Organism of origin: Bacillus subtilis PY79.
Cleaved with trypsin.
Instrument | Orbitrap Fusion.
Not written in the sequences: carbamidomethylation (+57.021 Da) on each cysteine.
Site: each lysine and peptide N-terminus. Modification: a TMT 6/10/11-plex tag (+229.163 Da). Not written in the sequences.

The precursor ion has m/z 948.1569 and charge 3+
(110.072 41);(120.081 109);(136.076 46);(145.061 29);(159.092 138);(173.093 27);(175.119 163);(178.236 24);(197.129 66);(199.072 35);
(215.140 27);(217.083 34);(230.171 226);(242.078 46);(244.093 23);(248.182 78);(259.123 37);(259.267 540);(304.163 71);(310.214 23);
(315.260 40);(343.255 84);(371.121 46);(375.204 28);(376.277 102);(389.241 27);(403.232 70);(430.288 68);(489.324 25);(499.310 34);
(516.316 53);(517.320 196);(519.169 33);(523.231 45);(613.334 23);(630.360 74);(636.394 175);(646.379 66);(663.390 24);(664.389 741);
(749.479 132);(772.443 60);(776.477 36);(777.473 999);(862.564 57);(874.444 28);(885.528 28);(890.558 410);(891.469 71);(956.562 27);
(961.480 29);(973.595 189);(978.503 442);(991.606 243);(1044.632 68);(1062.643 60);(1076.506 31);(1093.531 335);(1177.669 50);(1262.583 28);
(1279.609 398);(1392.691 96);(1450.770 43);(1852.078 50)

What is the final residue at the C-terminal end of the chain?
R, arginine.

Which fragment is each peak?
175.119 y1; 304.163 y2; 403.232 y3; 516.316 y4; 630.360 y5; 891.469 y7; 978.503 y8; 1093.531 y9; 1279.609 y10; 1392.691 y11; 343.255 b1; 430.288 b2; 517.320 b3; 664.389 b4; 777.473 b5; 890.558 b6; 991.606 b7; 1062.643 b8; 1177.669 b9; 1450.770 b12; 613.334 y5-NH3; 874.444 y7-NH3; 961.480 y8-NH3; 1076.506 y9-NH3; 1262.583 y10-NH3; 499.310 b3-H2O; 646.379 b4-H2O; 973.595 b7-H2O; 1044.632 b8-H2O; 315.260 a1; 489.324 a3; 636.394 a4; 749.479 a5; 862.564 a6; 145.061 GS internal; 173.093 TA internal; 197.129 IT-H2O internal; 199.072 SE-H2O internal; 215.140 IT internal; 217.083 SE internal; 244.093 AN[+0.9840]G internal; 375.204 FNL internal; 120.081 Imm-F; 159.092 Imm-W; 230.171 whole tag

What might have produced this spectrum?
LSSFLITAN[+0.9840]GSEIWDSNFNLVER (prob. 0.98)

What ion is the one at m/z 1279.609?
m/z 1279.609 is labelled y10, which refers to the last 10 residues (WDSNFNLVER), charge 1+.

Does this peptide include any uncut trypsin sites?
Zero.

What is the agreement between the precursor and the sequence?
+3.5 ppm, based on a calculated m/z of 948.1535.